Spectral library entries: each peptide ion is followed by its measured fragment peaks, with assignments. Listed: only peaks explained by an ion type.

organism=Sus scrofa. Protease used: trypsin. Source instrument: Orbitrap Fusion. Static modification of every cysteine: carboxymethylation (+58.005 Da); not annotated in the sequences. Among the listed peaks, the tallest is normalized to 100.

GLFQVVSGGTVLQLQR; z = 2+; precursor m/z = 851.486
<pre>
143.118:7.96 (a2)
175.118:10.22 (y1)
318.182:25.40 (b3)
416.265:7.93 (y3)
446.242:12.09 (b4)
517.316:8.23 (a5)
528.283:9.57 (b5-17)
544.322:10.60 (y4)
545.309:16.76 (b5)
644.372:5.13 (b6)
657.406:16.46 (y5)
731.414:6.37 (b7)
756.481:10.31 (y6)
857.529:5.88 (y7)
914.541:19.33 (y8)
971.565:47.42 (y9)
1058.592:100.00 (y10)
1157.665:81.35 (y11)
1256.735:27.28 (y12)
</pre>
Assignment confidence: 99%

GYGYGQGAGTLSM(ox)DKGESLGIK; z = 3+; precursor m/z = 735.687
<pre>
186.090:6.91 (internal GQ)
193.100:100.00 (a2)
221.095:42.33 (b2)
243.112:5.78 (internal GQG)
260.200:4.95 (y2)
278.117:44.04 (b3)
317.222:13.22 (y3)
517.341:10.11 (y5)
590.806:10.95 (y11^2+)
694.382:14.53 (y14-64^2+)
703.405:20.32 (y7)
717.378:7.24 (y14-18^2+)
726.384:32.96 (y14^2+)
729.900:6.48 (y15-64^2+)
758.414:34.03 (y16-64^2+)
761.903:15.54 (y15^2+)
781.402:6.48 (y16-18^2+)
790.413:71.04 (y16^2+)
831.502:14.44 (y8)
845.934:13.90 (y17-17^2+)
850.954:35.60 (y18-64^2+)
854.439:6.41 (y17^2+)
873.946:7.33 (y18-18^2+)
874.445:14.25 (y18-17^2+)
882.954:57.91 (y18^2+)
946.528:12.67 (y9)
960.999:16.00 (y20-64^2+)
964.487:8.00 (y19^2+)
964.989:11.55 (y19^2+ isotope)
984.482:11.74 (y20-17^2+)
993.000:21.30 (y20^2+)
1093.563:7.76 (y10)
1116.600:18.95 (y11-64)
1180.598:22.22 (y11)
1229.684:6.81 (y12-64)
1293.680:7.60 (y12)
1387.752:6.90 (y14-64)
1451.758:8.93 (y14)
</pre>
Assignment confidence: 99%

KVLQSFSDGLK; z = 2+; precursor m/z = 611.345
<pre>
120.081:10.06 (imm(F))
129.102:79.72 (y1-18)
130.086:7.18 (y1-17)
147.113:17.82 (y1)
210.159:5.65 (b2-18)
211.144:7.04 (b2-17)
228.171:13.97 (b2)
286.140:4.12 (internal DGL)
317.219:32.04 (y3)
323.245:5.95 (b3-18)
341.255:8.94 (b3)
452.287:4.47 (b4-17)
519.276:8.98 (y5)
602.339:10.16 (precursor-18^2+)
602.833:35.15 (precursor-17^2+)
666.345:12.18 (y6)
753.377:44.21 (y7)
863.427:4.49 (y8-18)
864.411:14.78 (y8-17)
881.434:33.28 (y8)
905.470:24.70 (b8)
962.493:9.55 (b9)
976.500:5.08 (y9-18)
994.518:100.00 (y9)
1075.570:10.37 (b10)
1093.586:35.53 (y10)
</pre>
Assignment confidence: 99%

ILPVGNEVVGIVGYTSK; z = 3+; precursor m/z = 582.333
<pre>
147.112:3.61 (y1)
169.133:8.07 (internal PV-28)
197.128:6.27 (internal PV)
199.180:48.70 (a2)
227.175:22.70 (b2)
234.144:6.55 (y2)
254.150:4.02 (internal PVG)
301.114:2.99 (internal GNE)
327.676:4.55 (y6^2+)
335.192:10.86 (y3)
368.192:6.89 (internal PVGN)
400.184:3.06 (internal VGNE)
497.235:38.59 (internal PVGNE)
537.271:3.18 (y5-18)
555.276:70.38 (y5)
594.358:3.83 (b6)
596.303:30.87 (internal PVGNEV)
654.344:64.96 (y6)
706.380:9.42 (b7-17)
723.402:25.37 (b7)
759.905:25.76 (y15^2+)
767.426:13.67 (y7)
805.444:7.24 (b8-17)
822.470:14.92 (b8)
824.449:100.00 (y8)
923.517:58.50 (y9)
978.556:12.88 (b10)
1022.576:8.24 (y10)
1091.648:3.13 (b11)
1322.689:8.31 (y13)
1323.686:10.31 (y13 isotope)
</pre>
Assignment confidence: 99%